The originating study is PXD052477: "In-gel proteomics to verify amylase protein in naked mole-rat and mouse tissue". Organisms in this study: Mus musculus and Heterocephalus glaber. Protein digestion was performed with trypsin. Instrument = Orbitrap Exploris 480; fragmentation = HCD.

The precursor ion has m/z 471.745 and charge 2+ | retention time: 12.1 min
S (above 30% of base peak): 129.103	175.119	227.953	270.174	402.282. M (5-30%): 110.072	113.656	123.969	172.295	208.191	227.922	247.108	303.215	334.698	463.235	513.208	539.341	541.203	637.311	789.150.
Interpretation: (-17.03)-QYEHVKR - 99%
PTMs: cyclisation to pyroglutamate on the N-terminus
Elemental formula: C42H63N13O12
Theoretical neutral mass: 941.4719 Da
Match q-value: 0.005
Order not shown by the fragments: Q1-Y2
Ions assigned: 110.072 immonium H | 175.119 y1 | 247.108 a2 | 270.174 y4++ | 303.215 y2 | 334.698 y5++ | 402.282 y3 | 463.235 p-NH3++ | 513.208 a4 | 539.341 y4 | 541.203 b4